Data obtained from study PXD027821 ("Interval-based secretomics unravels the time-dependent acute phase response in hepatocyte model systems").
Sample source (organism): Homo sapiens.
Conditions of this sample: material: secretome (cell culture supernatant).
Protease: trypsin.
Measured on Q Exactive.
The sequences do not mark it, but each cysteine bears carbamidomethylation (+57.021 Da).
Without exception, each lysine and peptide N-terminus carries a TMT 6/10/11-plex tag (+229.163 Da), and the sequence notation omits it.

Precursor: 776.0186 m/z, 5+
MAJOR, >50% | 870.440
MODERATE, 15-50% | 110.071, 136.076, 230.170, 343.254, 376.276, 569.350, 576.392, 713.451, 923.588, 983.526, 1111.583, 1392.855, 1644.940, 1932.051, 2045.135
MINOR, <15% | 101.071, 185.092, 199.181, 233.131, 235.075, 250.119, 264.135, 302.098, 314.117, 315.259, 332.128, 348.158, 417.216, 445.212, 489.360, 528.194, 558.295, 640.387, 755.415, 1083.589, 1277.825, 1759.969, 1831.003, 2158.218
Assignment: LPEADDIQYPSM(ox)LLLTADHDDRVVPLHSLK, probability 0.99
Monoisotopic mass: 3875.0545 Da; Precursor mass error: +0.6 ppm; Intensity explained: 97%; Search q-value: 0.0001; Protein match: Prolyl endopeptidase (PREP, P48147); Protein positions: 622-651; Residues the ladder does not order: P2-E3, Y9-L13, H19-D20, R22-V24, P25-L26
Assigned peaks: {"101.071": "imm(Q)", "110.071": "imm(H)", "136.076": "imm(Y)", "185.092": "int. PS", "230.170": "whole tag", "235.075": "int. SM(ox)", "302.098": "int. ADD", "314.117": "int. PSM(ox)-H2O", "315.259": "a1", "332.128": "int. PSM(ox)", "343.254": "b1", "348.158": "int. YPS", "376.276": "y1", "445.212": "int. PSM(ox)L", "489.360": "y2", "528.194": "int. PEADD", "558.295": "int. PSM(ox)LL", "569.350": "b3", "576.392": "y3", "640.387": "b4", "713.451": "y4", "755.415": "b5", "870.440": "b6", "923.588": "y6", "983.526": "b7", "1083.589": "a8", "1111.583": "b8", "1277.825": "y9", "1392.855": "y10", "1644.940": "y12", "1759.969": "y13", "1831.003": "y14", "1932.051": "y15", "2045.135": "y16", "2158.218": "y17"}